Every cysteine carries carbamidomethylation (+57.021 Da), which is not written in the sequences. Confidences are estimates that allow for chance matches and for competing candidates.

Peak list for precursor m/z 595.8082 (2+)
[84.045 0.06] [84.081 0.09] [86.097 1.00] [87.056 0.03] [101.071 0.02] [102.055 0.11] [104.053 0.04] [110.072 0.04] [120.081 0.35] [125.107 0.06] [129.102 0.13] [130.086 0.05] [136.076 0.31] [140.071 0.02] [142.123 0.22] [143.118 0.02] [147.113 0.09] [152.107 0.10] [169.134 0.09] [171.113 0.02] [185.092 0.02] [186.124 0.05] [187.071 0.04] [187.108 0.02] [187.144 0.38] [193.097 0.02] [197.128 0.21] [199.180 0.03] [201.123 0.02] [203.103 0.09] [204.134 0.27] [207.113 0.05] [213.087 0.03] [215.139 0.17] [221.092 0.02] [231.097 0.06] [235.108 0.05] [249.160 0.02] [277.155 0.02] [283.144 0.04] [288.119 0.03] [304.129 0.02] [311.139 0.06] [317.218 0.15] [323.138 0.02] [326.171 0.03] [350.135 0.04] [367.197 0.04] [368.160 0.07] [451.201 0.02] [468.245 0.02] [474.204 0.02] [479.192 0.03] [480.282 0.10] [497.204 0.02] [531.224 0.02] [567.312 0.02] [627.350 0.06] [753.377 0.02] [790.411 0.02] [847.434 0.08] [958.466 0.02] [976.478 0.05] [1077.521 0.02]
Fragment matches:
147.113  y1 +K
204.134  y2 +G
317.218  y3 +L
480.282  y4 +Y
627.350  y5 +F
790.411  y6 +Y
847.434  y7 +G
976.478  y8 +E
1077.521  y9 +T
215.139  b2 +LT
129.102  y1-H2O
130.086  y1-NH3
186.124  y2-H2O
187.108  y2-NH3
958.466  y8-H2O
197.128  b2-H2O
326.171  b3-H2O
187.144  a2
143.118  int LG-CO
171.113  int LG
187.071  int EG
193.097  int GY-CO
203.103  int TE-CO
213.087  int TE-H2O
221.092  int GY
231.097  int TE
249.160  int YL-CO
277.155  int YL
283.144  int YF-CO
288.119  int TEG
311.139  int YF
350.135  int EGY
368.160  int GYF
474.204  int YFY
497.204  int EGYF
531.224  int GYFY
84.045  E-H2O immonium
84.081  K-NH3 immonium
86.097  L/I immonium
102.055  E immonium
120.081  F immonium
136.076  Y immonium
Candidate: LTEGYFYLGK
Match confidence: very strong, 99%
Chemical formula: C58H83N11O16
Theoretical neutral mass: 1189.6019 Da
Protein's organism: Aliivibrio salmonicida
Neutral mass: 1189.602 Da
Order not fixed by the main ion series: none

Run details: Biological source: Aliivibrio salmonicida LFI1238. Sample details: strain: LFI1238; medium: minimal medium with 1% beta-chitin as sole carbon source; time: mid-exponential phase. The proteins underwent trypsin digestion. Instrument: Q Exactive, HCD.